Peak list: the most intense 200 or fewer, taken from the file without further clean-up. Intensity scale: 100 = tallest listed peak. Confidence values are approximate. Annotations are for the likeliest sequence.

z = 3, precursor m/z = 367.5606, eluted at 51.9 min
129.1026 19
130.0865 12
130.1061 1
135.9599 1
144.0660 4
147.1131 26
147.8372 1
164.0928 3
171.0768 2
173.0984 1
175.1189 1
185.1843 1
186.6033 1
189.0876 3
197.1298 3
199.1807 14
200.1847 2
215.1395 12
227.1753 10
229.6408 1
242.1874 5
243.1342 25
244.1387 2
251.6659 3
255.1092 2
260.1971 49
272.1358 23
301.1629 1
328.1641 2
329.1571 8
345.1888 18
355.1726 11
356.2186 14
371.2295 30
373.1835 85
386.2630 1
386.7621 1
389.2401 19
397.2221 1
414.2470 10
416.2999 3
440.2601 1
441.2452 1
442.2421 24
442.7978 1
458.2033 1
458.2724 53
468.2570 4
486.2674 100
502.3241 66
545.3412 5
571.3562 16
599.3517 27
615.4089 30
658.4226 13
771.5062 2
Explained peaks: y1 147.1131; y2 260.1971; y3 389.2401; y4 502.3241; y4 2+ 251.6659; y5 615.4089; y6 771.5062; y6 2+ 386.2630; b2 215.1395; b4 486.2674; b5 599.3517; y1-H2O 129.1026; y1-NH3 130.0865; y2-H2O 242.1874; y3-H2O 371.2295; b2-H2O 197.1298; b4-H2O 468.2570; a4 458.2724; a5 571.3562; int LL-CO 199.1807; int LL 227.1753; int LE 243.1342; int DR-CO 244.1387; int DR 272.1358; int LLE 356.2186; y1-H2O M+1 130.1061; int LL-CO M+1 200.1847
Top hit: TLDRLLELK
Confidence: 0.99
Elemental formula: C49H89N13O15
Theoretical neutral mass: 1099.6601 Da
Mass error: -0.1 ppm
Intensity explained: 73%
Bonds covered: 7 of 8
Source protein: Vasorin (VASN, Q6EMK4)
Measured neutral mass: 1099.660 Da

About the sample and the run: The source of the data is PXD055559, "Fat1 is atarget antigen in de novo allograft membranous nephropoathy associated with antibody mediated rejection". The material is from Homo sapiens. Enzyme used for proteolysis: trypsin. Mass spectrometer used: Q Exactive.